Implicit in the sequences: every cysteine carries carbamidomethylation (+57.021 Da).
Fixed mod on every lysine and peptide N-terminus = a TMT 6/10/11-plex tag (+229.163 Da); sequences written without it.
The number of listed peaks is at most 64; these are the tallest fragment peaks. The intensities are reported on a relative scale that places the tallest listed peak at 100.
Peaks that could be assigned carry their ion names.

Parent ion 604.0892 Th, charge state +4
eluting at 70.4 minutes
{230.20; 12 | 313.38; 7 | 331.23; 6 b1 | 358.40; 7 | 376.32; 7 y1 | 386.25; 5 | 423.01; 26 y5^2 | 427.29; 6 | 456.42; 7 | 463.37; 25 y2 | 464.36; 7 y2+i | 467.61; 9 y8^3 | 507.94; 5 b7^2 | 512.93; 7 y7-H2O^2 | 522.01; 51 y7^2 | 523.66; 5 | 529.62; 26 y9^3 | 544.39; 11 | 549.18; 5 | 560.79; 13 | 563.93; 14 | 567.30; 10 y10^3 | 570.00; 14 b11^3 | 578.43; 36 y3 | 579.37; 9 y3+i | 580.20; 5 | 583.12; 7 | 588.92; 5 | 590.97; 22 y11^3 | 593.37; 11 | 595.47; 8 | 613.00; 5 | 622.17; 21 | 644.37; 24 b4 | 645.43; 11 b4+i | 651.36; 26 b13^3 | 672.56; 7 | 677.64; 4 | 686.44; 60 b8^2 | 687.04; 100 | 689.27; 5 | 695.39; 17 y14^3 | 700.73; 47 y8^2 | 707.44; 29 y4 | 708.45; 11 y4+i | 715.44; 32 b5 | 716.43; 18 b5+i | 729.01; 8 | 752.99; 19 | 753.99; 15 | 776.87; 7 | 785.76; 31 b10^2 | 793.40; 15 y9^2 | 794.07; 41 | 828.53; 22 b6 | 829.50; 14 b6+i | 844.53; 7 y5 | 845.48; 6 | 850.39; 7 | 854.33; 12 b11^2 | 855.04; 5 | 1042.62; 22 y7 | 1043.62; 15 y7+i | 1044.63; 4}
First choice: TPSEALWKPTHEDSK [almost certain, 99%]
Modified residues: only the fixed ones
Monoisotopic mass: 2412.3258 Da
Mass error: +0.8 ppm
Bond coverage: 11 of 14
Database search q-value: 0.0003
Source protein: General transcription factor 3C polypeptide 4 (GTF3C4, Q9UKN8)
Order not shown by the fragments: P2-E4, P9-T10

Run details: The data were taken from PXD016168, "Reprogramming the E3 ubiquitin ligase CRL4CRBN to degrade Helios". Species: Homo sapiens. Conditions of this sample: run type: fraction series; strain: Jurkat; material: cells; health: T-cell acute lymphoblastic leukemia cell line; time: 4 hours; tmt channels: vehicle (DMSO) x3, ALV1 1 µM, ALV2 1 µM; fraction: 13. The enzyme used for digestion was trypsin. The instrument was Orbitrap Fusion Lumos, and the fragmentation method was CID. MS2 resolution: low (0.5 m/z tolerance).